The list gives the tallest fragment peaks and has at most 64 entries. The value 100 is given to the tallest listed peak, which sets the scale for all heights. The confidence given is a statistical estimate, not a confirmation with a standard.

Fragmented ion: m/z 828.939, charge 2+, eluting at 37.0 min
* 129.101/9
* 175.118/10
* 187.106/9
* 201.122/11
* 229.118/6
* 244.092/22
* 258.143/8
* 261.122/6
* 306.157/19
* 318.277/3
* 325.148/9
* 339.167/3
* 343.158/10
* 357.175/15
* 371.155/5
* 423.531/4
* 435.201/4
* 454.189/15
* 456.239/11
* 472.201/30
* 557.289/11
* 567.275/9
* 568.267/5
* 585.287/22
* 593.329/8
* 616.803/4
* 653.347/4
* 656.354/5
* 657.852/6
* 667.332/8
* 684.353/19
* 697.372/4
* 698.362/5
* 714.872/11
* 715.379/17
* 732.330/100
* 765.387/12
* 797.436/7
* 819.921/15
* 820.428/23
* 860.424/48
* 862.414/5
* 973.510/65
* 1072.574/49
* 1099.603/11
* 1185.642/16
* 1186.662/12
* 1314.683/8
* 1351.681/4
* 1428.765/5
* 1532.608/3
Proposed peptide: EVNELVLKPAEEMR
Certainty: confident
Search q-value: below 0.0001
Protein match: Ubiquitin carboxyl-terminal hydrolase 14 (usp-14, Q17361)
Organism: Caenorhabditis elegans
Order taken from the database: E1-V2, P9-E11
Interpreted peaks:
175.118  y(1) +R
306.157  y(2) +M
435.201  y(3) +E
732.330  y(6) +PAE
860.424  y(7) +K
973.510  y(8) +L
1072.574  y(9) +V
1185.642  y(10) +L
593.329  y(10)²⁺
1314.683  y(11) +E
657.852  y(11)²⁺
1428.765  y(12) +N
714.872  y(12)²⁺
229.118  b(2) +EV
343.158  b(3) +N
472.201  b(4) +E
585.287  b(5) +L
684.353  b(6) +V
797.436  b(7) +L
1351.681  b(12)
325.148  b(3)-H2O
454.189  b(4)-H2O
567.275  b(5)-H2O
568.267  b(5)-NH3
667.332  b(6)-NH3
201.122  a(2)
557.289  a(5)
656.354  a(6)
819.921  precursor-H2O²⁺
820.428  precursor-NH3²⁺
244.092  internal NE
357.175  internal NEL
456.239  internal VNEL
715.379  y(12)²⁺+i

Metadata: The sample is from Caenorhabditis elegans. Conditions of this sample: material: embryos; treatment: heat stress (26 °C); extract: GFP-Trap immunoprecipitation. Enzymatic digestion was performed using trypsin. Spectra were recorded on Orbitrap Exploris 480 using HCD fragmentation.